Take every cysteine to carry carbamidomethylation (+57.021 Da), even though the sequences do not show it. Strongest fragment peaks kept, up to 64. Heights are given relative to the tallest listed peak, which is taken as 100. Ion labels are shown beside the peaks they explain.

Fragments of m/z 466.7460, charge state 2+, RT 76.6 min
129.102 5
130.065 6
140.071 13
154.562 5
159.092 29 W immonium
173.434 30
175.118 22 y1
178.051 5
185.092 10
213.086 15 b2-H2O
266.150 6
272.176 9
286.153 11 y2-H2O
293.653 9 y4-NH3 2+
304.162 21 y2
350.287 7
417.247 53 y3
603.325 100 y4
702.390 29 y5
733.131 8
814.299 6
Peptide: ETVWLER
Confidence: firm
Not ruled out: none found
Elemental formula: C42H65N11O13
Calculated monoisotopic mass: 931.4763 Da
Explained intensity: 72%
Taxon: Mus musculus
Neutral mass: 931.477 Da
Residues whose order the peaks leave open: E1-T2

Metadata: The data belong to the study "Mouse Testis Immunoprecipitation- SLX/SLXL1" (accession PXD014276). The sample derives from Mus musculus. The sample: material: testis lysate; treatment: SLX/SLXL1 antibody immunoprecipitation. Cleavage enzyme: trypsin. Fragmentation mode: HCD.